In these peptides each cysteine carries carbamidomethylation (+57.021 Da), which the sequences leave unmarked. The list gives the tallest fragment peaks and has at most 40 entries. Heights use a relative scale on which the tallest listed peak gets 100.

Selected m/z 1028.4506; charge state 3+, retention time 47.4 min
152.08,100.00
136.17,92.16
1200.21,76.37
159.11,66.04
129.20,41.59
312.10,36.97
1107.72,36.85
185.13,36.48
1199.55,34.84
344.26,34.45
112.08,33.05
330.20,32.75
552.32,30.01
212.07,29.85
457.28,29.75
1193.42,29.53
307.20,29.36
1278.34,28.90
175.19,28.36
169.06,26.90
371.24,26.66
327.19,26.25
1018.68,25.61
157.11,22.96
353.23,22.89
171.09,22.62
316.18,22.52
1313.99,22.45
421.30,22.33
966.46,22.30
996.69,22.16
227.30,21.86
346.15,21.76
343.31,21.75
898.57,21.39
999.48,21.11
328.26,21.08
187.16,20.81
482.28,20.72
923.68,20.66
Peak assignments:
159.11 immonium W
129.20 y1-H2O
312.10 y5++
1107.72 y19++ or b20++
1199.55 y21++
552.32 y4
307.20 y2
169.06 b2-H2O
316.18 b3
421.30 y3
999.48 y8
187.16 b2
482.28 b5-H2O
923.68 y24+++
Likeliest peptide: EGEPSWPSPWGAGRPGWHIECSAMNCK [strong, 90%]
Mods: only the fixed ones
Calculated monoisotopic mass: 3082.3273 Da
Protein: Cysteine--tRNA ligase (cysS, Q8XCT9)
Species: Escherichia coli
Neutral mass: 3082.330 Da

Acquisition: The sample derives from Escherichia coli. Recorded for this sample: material: cell pellet; medium: Mueller-Hinton II broth; time: overnight culture. enzyme=trypsin. Instrument = Orbitrap Fusion Lumos; fragmentation = HCD. The fragment scans are low resolution (about ±0.5 m/z).